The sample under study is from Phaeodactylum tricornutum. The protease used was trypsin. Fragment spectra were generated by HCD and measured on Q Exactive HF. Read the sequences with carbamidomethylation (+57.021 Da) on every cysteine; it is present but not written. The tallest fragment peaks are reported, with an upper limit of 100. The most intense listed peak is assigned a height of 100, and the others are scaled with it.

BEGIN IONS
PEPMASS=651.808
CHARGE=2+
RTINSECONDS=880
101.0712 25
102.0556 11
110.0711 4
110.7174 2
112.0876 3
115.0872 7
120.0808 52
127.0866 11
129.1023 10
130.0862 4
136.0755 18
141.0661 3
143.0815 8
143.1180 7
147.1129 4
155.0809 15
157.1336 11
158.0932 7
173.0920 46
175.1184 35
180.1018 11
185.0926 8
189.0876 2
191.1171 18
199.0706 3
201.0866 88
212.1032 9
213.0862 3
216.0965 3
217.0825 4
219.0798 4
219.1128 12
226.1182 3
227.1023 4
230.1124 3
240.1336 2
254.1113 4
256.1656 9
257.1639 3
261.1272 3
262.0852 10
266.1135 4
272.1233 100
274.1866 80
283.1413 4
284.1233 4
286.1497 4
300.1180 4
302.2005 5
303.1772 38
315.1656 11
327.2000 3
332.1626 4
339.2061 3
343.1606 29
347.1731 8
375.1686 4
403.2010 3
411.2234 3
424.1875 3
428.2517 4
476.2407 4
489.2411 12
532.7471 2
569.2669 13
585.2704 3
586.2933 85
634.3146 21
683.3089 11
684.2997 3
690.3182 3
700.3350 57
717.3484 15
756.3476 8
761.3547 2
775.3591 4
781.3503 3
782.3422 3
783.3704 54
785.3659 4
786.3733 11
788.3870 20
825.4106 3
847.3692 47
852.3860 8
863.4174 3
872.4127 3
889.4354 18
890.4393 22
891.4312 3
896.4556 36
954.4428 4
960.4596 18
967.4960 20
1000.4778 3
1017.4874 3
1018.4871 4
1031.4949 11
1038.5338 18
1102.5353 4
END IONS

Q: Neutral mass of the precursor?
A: It comes to 1301.601 Da, via (m/z − 1.00728) × 2.

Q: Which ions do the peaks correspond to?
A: 101.0712 -> immonium Q, 102.0556 -> immonium E, 112.0876 -> immonium R-NH3, 115.0872 -> int. AA-CO, 127.0866 -> int. PG-CO, 143.0815 -> int. AA, 155.0809 -> int. PG, 158.0932 -> y1-NH3, 173.0920 -> a2, 175.1184 -> y1, 201.0866 -> b2, 212.1032 -> int. NP, 254.1113 -> b3-H2O, 256.1656 -> int. AAI, 261.1272 -> int. IM(+15.99), 262.0852 -> int. M(+15.99)N, 266.1135 -> int. PGE-H2O, 272.1233 -> b3, 284.1233 -> int. PGE, 286.1497 -> y2-NH3, 303.1772 -> y2, 315.1656 -> a4, 332.1626 -> int. AIM(+15.99), 343.1606 -> b4, 375.1686 -> int. IM(+15.99)N, 403.2010 -> int. AAIM(+15.99), 424.1875 -> y7++, 489.2411 -> y4, 569.2669 -> y5-NH3, 585.2704 -> b6-H2O, 586.2933 -> y5, 683.3089 -> y6-NH3, 700.3350 -> y6, 783.3704 -> y7-CH4SO, 847.3692 -> y7, 896.4556 -> y8-CH4SO, 960.4596 -> y8, 967.4960 -> y9-CH4SO, 1031.4949 -> y9, 1038.5338 -> y10-CH4SO, 1102.5353 -> y10

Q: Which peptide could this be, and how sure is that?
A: AEAAIM(+15.99)NPGEQR 99%
Further peaks fit a co-eluting peptide: FAQTAM(+15.99)GTSDVR/2 at m/z 650.30, with 219.1128 -> b2, 274.1866 -> y2, 347.1731 -> b3, 634.3146 -> y6, 781.3503 -> y7, 852.3860 -> y8